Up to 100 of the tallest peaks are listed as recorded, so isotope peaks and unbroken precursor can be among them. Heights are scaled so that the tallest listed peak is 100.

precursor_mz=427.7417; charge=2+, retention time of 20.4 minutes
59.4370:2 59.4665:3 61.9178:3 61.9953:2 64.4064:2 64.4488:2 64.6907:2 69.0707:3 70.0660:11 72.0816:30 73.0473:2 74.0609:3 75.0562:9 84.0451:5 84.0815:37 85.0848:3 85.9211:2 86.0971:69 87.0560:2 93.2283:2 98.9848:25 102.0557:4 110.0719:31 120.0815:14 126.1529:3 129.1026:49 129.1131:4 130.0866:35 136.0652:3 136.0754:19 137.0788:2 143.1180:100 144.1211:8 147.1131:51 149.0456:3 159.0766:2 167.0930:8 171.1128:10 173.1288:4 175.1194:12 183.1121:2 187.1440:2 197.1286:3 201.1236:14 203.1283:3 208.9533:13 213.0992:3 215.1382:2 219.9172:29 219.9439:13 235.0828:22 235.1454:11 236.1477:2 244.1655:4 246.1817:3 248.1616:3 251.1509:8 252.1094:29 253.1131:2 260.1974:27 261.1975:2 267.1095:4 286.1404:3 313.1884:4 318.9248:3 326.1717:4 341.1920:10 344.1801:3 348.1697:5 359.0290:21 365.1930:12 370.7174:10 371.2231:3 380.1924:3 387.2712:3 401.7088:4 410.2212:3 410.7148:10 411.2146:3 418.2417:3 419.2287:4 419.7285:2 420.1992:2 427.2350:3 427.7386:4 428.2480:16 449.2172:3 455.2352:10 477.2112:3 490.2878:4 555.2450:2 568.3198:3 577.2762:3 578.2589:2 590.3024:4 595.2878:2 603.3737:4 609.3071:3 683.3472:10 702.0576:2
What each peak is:
- 147.1131: y1
- 260.1974: y2
- 490.2878: y4
- 603.3737: y5
- 370.7174: y6++
- 252.1094: b2
- 365.1930: b3
- 595.2878: b5
- 129.1026: y1-H2O
- 130.0866: y1-NH3
- 235.0828: b2-NH3
- 348.1697: b3-NH3
- 449.2172: b4-NH3
- 577.2762: b5-H2O
- 578.2589: b5-NH3
- 87.0560: a1
- 419.2287: parent-NH3++
- 427.7386: parent++
- 326.1717: internal-ITE-H2O
- 344.1801: internal-ITE
- 74.0609: Imm-T
- 84.0451: Imm-E-H2O
- 84.0815: Imm-K-NH3
- 86.0971: Imm-L/I
- 102.0557: Imm-E
- 110.0719: Imm-H
- 85.0848: Imm-K-NH3 isotope
- 253.1131: b2 isotope
- 419.7285: parent-NH3++ isotope
Interpretation: NHITEIK (98%)
Mods: none
Chemical formula: C37H63N11O12
Theoretical neutral mass: 853.4658 Da
Precursor error: +3.6 ppm
Cleavages seen: 5 of 6
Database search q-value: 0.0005

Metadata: Taxon: Drosophila melanogaster. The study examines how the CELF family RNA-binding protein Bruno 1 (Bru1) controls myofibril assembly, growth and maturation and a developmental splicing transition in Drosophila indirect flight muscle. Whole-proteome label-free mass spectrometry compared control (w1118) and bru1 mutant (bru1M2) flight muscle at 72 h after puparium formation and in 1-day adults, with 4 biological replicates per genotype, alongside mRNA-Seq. Sample conditions: material: flight muscle. Proteolysis was carried out with trypsin. The peptide ions were fragmented by HCD; the mass spectrometer was Q Exactive HF.